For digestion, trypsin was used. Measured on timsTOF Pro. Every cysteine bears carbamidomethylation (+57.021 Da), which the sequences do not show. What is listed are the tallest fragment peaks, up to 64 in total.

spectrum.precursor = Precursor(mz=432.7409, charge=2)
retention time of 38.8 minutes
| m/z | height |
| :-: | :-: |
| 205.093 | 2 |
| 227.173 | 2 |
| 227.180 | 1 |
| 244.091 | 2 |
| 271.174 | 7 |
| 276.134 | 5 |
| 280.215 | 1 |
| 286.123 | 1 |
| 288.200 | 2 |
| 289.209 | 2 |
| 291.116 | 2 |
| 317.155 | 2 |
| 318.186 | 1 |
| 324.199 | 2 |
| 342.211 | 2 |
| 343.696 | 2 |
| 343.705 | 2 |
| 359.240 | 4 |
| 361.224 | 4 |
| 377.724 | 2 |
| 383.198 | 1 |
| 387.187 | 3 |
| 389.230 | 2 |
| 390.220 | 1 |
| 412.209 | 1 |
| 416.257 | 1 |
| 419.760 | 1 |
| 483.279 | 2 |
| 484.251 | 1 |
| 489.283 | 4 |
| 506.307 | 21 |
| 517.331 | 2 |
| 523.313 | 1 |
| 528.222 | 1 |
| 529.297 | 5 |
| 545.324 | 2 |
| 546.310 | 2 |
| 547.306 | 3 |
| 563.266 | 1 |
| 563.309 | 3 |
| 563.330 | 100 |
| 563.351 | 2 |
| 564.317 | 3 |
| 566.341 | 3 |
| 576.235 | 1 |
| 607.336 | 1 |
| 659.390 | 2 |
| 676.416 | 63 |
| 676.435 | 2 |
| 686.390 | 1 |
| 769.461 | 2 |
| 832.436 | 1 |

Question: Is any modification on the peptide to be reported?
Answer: No modifications to list.

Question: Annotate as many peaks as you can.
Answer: 271.174: y2-NH3+; 276.134: int GFA; 288.200: y2+; 342.211: y3-NH3+; 359.240: y3+; 489.283: y4-NH3+; 506.307: y4+; 546.310: y5-NH3+; 563.330: y5+; 659.390: y6-NH3+; 676.416: y6+

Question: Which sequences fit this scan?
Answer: GMLGFALR
Estimated probability: 99%

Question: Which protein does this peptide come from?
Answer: Beta-ketoacyl-[acyl-carrier-protein] synthase III (fabH, Q9A8I4), residues 179 to 186.

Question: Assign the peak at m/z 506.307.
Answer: Ion: y4+. m/z: 506.307. Corresponds to the last 4 residues (FALR), charge 1+.